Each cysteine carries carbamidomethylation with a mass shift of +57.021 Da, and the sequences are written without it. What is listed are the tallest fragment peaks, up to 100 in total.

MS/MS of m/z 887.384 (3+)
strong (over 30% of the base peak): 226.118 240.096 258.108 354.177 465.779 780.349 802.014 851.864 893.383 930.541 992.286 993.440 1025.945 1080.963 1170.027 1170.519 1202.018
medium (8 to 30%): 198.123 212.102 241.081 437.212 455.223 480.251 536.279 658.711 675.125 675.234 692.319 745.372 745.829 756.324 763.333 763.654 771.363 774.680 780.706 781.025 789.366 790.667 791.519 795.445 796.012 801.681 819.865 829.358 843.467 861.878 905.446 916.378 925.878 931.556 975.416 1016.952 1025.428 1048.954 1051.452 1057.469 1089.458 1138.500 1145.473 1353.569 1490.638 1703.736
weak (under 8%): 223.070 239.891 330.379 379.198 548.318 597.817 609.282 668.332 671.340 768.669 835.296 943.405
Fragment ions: b2-H2O (240.10); b2-NH3 (241.08); b2 (258.11); int. QPQ (354.18); y3 (379.20); int. PQQT (455.22); y4 (480.25); y5 (609.28); y13^2 (745.83); y6 (756.32); y21^3 (801.68); y21^3 13C (802.01); y15-CH4SO^2 (819.87); y15^2 (851.86); y7 (893.38); y16-H2O^2 (916.38); y18-CH4SO^2 (993.44); y18^2 (1025.43); y9 (1051.45); y19-CH4SO^2 (1057.47); y19-NH3^2 (1080.96); y19^2 (1089.46); y10 (1138.50); y21-CH4SO^2 (1170.03); b10 (1170.52); y21^2 (1202.02); y12 (1353.57); y13 (1490.64)
Candidate: EQPQQTVM(+15.99)PDHSQSASHM(+15.99)ETTMK
ID confidence: very strong, 98%
Runners-up: none in contention
Share of listed intensity explained: 46%
Bonds covered: 13 of 22
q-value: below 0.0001
Protein: THO complex subunit 5 homolog (Thoc5, Q8BKT7)
Observed mass: 2659.130 Da

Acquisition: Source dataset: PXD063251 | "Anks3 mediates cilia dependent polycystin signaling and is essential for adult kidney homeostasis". organism=Mus musculus. The sample: strain: Pkd1 flox/flox; Pax8rtTA; TetOCre; material: primary kidney cell culture; extract: anti-Anks3 immunoprecipitate, 75 kDa gel band. The proteins underwent trypsin digestion. MS used: Q Exactive Plus.